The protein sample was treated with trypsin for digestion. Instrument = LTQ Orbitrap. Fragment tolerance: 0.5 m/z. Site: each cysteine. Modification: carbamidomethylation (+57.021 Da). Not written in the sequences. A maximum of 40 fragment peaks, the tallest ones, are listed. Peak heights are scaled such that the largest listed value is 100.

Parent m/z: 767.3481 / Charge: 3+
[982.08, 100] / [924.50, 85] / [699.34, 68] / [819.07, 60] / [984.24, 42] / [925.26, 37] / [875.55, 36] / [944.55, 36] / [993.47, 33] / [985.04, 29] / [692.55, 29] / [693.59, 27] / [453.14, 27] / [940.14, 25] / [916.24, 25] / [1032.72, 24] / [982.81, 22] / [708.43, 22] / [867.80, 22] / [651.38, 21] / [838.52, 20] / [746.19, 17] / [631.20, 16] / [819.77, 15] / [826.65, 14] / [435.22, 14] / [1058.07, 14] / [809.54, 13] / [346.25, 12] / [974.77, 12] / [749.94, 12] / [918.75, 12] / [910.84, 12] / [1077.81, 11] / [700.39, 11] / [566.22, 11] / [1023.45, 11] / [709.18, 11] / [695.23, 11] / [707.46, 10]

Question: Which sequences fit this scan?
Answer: DAQPM(ox)NIVNDLRAS(ph)LIDTM(ox)A (0.99)

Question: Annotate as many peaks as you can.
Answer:
453.14 → y4
566.22 → y5
651.38 → y11++
708.43 → y12++
993.47 → y17++
692.55 → b12++
867.80 → b15++
924.50 → b16++
982.08 → b17++
1032.72 → b18++
435.22 → y4-H2O
819.07 → b15-H3PO4++
875.55 → b16-H3PO4++
1023.45 → b18-H2O++
944.55 → y17-H3PO4++ or y16++

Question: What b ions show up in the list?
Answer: b12, b15, b16, b17 and b18.

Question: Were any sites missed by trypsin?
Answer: Yes; the enzyme missed 1, after R12.

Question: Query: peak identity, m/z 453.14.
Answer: You are looking at y4 at m/z 453.14, which corresponds to the last 4 residues (DTMA), charge 1+.

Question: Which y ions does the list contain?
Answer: y4, y5, y11, y12 and y17.